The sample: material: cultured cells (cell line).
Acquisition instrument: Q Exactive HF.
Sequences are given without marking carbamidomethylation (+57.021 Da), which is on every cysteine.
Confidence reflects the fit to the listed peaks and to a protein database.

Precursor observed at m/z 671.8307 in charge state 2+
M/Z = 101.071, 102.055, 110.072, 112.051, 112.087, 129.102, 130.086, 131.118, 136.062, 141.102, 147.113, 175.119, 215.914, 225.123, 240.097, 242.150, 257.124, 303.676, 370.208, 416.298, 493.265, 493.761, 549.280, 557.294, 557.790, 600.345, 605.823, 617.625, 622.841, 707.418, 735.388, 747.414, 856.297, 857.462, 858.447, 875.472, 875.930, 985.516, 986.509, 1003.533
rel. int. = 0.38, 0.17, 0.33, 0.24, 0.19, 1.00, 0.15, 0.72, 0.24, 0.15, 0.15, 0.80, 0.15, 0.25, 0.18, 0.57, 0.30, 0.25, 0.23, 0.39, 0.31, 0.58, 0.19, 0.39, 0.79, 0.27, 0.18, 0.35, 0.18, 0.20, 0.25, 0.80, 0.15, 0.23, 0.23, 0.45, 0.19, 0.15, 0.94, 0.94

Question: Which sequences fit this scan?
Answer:
* IQQQFS[+79.9663]DLKR (firm)

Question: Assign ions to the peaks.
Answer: 1003.533 [y(8)-H3PO4], 175.119 [y(1)], 747.414 [y(6)-H3PO4], 242.150 [b(2)], 875.472 [y(7)-H3PO4], 416.298 [y(3)], 101.071 [imm Q], 600.345 [y(5)-H3PO4], 225.123 [b(2)-NH3], 370.208 [b(3)], 112.087 [imm R-NH3], 622.841 [precursor-H3PO4++]